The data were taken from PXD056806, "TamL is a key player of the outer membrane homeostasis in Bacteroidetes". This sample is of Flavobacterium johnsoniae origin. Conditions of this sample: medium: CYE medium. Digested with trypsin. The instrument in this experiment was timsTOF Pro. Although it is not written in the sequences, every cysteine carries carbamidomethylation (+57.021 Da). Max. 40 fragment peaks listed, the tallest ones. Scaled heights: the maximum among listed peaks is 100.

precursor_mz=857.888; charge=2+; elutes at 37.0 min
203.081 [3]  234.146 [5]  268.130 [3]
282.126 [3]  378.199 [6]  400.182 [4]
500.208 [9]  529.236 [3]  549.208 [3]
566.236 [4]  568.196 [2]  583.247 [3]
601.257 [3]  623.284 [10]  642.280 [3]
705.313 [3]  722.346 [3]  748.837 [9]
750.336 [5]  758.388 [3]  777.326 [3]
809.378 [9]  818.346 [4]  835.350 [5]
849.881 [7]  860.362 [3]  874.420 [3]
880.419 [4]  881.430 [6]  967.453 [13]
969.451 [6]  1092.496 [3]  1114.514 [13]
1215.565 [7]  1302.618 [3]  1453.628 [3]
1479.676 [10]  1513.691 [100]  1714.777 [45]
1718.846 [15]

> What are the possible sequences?
* SNPNSTFSASVNMGSSK	confident

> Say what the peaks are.
234.146: y2, 378.199: y4, 400.182: int(PNST), 500.208: b5, 583.247: b6-H2O, 601.257: b6, 623.284: y6, 705.313: y7-NH3, 722.346: y7, 748.837: y15-NH3++, 809.378: y8, 818.346: b8-NH3, 835.350: b8, 880.419: y9, 967.453: y10, 1092.496: b11, 1114.514: y11, 1215.565: y12, 1302.618: y13, 1513.691: y15, 1714.777: precursor